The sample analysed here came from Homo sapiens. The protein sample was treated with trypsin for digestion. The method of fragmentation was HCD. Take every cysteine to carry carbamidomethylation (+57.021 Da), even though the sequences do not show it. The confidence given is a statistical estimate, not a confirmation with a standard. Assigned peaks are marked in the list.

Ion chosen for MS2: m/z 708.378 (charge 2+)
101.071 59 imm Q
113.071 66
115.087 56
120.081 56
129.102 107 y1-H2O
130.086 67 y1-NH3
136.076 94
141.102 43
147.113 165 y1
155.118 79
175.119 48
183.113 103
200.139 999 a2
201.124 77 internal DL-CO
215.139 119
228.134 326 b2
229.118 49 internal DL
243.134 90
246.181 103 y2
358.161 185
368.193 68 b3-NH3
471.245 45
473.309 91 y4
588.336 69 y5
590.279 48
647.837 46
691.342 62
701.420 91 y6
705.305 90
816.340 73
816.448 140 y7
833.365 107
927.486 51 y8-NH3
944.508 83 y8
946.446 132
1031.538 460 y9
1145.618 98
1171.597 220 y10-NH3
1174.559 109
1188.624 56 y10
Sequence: NIR[+0.9840]SQDLDNIVK
Estimated confidence: 99%
Modified residues: citrullination on R3
Theoretical neutral mass: 1414.7416 Da
Share of listed intensity explained: 65%
Backbone bonds with an ion: 9 of 11
Protein match: Sciellin (SCEL, O95171)
Taxon: Homo sapiens
Neutral mass: 1414.741 Da
Order not shown by the fragments: N1-I2, N9-I10